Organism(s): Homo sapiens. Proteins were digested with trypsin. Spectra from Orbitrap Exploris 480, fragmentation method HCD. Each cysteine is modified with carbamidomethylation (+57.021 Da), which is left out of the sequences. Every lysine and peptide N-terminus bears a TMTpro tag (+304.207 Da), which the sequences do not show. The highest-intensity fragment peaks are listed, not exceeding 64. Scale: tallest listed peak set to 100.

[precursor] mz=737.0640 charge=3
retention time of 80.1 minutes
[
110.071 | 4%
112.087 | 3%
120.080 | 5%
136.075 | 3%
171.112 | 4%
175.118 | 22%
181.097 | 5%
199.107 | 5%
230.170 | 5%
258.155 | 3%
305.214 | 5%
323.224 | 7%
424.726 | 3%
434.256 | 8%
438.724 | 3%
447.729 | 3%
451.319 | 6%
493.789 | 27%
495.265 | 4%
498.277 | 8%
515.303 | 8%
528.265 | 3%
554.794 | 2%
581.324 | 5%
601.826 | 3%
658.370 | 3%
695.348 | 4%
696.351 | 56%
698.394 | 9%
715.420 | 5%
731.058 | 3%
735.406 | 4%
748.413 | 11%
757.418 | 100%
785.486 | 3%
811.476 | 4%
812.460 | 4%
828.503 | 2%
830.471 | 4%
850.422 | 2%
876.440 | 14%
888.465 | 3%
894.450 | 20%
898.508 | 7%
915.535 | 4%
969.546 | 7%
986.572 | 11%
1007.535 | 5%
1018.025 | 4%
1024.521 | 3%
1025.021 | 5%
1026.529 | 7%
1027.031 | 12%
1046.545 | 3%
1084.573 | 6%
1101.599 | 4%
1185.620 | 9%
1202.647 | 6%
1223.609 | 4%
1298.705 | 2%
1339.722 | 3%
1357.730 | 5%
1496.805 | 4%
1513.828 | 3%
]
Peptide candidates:
1) EFDPTITDASLSLPSRR: high, 99%
Formula: C90[13C]7H158N24[15N]2O32; Theoretical neutral mass: 2208.1711 Da; Precursor mass error: -0.4 ppm; Intensity explained: 81%; Protein match: Caldesmon (CALD1, Q05682); Organism: Homo sapiens; Order taken from the database: P4-T5, S12-L13, P14-R16
Marked peaks:
* 757.418 = y14 2+
* 696.351 = b3
* 493.789 = y9 2+
* 175.118 = y1
* 894.450 = b5
* 876.440 = b5-H2O
* 748.413 = y14-H2O 2+
* 986.572 = y9
* 1185.620 = y11-NH3
* 698.394 = y6-NH3
* 515.303 = y4
* 434.256 = b1
* 498.277 = y4-NH3
* 898.508 = y8-NH3
* 969.546 = y9-NH3
* 1202.647 = y11
* 1084.573 = y10-NH3
* 715.420 = y6
* 120.080 = Imm-F
* 181.097 = int(PT-H2O)
* 581.324 = b2
* 305.214 = whole tag
* 199.107 = int(PT)
* 1007.535 = b6
* 171.112 = int(PT-CO)
* 1496.805 = y14-NH3
* 915.535 = y8
* 811.476 = y7-NH3
* 1101.599 = y10
* 1223.609 = b8
* 1018.025 = b16 2+
* 528.265 = int(PTITD)
* 258.155 = y4 2+
* 601.826 = y11 2+
* 888.465 = y16 2+
* 112.087 = Imm-R-NH3
* 1513.828 = y14
* 658.370 = y12 2+
* 731.058 = prec-H2O 3+
* 828.503 = y7
* 1298.705 = y12-NH3